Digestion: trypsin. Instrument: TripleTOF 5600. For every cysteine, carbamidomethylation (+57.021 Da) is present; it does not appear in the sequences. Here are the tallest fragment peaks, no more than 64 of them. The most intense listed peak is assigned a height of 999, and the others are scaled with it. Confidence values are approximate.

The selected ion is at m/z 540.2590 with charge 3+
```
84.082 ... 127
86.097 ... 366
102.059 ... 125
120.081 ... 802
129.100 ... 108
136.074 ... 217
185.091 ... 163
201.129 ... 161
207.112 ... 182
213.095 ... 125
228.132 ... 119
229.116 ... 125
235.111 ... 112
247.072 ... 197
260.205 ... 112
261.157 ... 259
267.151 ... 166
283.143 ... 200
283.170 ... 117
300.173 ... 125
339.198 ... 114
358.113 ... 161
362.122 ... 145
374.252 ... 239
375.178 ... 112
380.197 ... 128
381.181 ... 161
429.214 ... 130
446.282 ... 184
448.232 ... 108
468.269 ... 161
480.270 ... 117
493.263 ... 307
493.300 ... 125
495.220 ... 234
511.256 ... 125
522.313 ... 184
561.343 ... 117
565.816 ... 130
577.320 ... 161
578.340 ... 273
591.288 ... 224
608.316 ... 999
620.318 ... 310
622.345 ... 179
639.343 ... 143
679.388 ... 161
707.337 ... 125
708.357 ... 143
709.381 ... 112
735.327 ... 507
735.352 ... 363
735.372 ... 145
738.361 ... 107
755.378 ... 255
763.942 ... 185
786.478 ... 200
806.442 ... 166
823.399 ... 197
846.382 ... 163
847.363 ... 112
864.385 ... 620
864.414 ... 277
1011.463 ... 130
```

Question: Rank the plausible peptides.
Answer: DPPANLFEDMDLNK (high)

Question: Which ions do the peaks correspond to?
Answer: y2 (261.157), y5 (620.318), y6 (735.327), y7 (864.385), y8 (1011.463), b4 (381.181), b5 (495.220), b6 (608.316), b7 (755.378), y7-18 (846.382), y7-17 (847.363), b6-17 (591.288), b7-17 (738.361), a2 (185.091), internal PAN (283.143), internal PPAN (380.197), immonium K-17 (84.082), immonium L/I (86.097), immonium F (120.081)

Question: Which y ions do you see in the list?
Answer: y2, y5, y6, y7 and y8.

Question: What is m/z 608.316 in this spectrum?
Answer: m/z 608.316 is b6: the first 6 residues (DPPANL), charge 1+.

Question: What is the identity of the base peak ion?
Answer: The peak at m/z 608.316 is assigned to b6, which represents the first 6 residues (DPPANL), charge 1+.

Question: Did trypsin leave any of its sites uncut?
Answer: The peptide contains none.